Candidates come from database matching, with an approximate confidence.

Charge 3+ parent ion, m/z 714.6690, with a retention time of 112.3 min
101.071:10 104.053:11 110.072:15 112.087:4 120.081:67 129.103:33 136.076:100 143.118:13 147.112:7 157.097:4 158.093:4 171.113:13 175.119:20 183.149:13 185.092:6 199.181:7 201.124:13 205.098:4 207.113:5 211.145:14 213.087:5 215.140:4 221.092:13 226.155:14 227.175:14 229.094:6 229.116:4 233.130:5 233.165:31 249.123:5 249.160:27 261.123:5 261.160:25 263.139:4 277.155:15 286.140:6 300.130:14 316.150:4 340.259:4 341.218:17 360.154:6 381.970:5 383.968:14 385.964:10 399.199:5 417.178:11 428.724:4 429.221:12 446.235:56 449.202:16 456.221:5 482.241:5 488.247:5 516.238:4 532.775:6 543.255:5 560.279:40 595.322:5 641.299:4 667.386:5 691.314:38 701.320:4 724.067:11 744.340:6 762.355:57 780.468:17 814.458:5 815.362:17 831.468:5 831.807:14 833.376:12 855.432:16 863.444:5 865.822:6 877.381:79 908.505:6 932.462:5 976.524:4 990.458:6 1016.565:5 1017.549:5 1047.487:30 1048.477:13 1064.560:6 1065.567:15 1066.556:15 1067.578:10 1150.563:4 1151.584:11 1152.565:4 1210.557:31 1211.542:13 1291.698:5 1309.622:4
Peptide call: ETFGVNNAVYGIDAMNPSSR
Reliability: firm, 99%
PTMs: none
Chemical formula: C91H140N26O32S
Monoisotopic mass: 2140.9848 Da
Matched intensity: 60%
Bonds covered: 10 of 19
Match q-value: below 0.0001
Organism: Homo sapiens
Measured neutral mass: 2140.985 Da
Explained peaks: 175.119 is y1, 446.235 is y4, 560.279 is y5, 691.314 is y6, 877.381 is y8, 990.458 is y9, 1047.487 is y10, 1210.557 is y11, 1309.622 is y12, 762.355 is b7, 833.376 is b8, 932.462 is b9, 158.093 is y1-NH3, 543.255 is y5-NH3, 213.087 is b2-H2O, 360.154 is b3-H2O, 417.178 is b4-H2O, 516.238 is b5-H2O, 744.340 is b7-H2O, 815.362 is b8-H2O, 129.103 is internal GV-CO, 143.118 is internal AV-CO, 157.097 is internal GV, 171.113 is internal AV, 185.092 is internal PS, 201.124 is internal ID-CO, 205.098 is internal FG, 221.092 is internal YG, 229.094 is internal NN, 229.116 is internal ID, 249.123 is internal TF, 263.139 is internal VY, 286.140 is internal GID, 300.130 is internal NNA, 399.199 is internal VNNA, 449.202 is internal YGID, 104.053 is Imm-M, 112.087 is Imm-R-NH3, 120.081 is Imm-F, 136.076 is Imm-Y

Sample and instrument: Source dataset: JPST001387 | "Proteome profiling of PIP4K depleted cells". Material from Homo sapiens was analysed. Conditions of this sample: strain: U2OS; material: cells. Proteins were cut into peptides with trypsin. Instrument of acquisition: Q Exactive.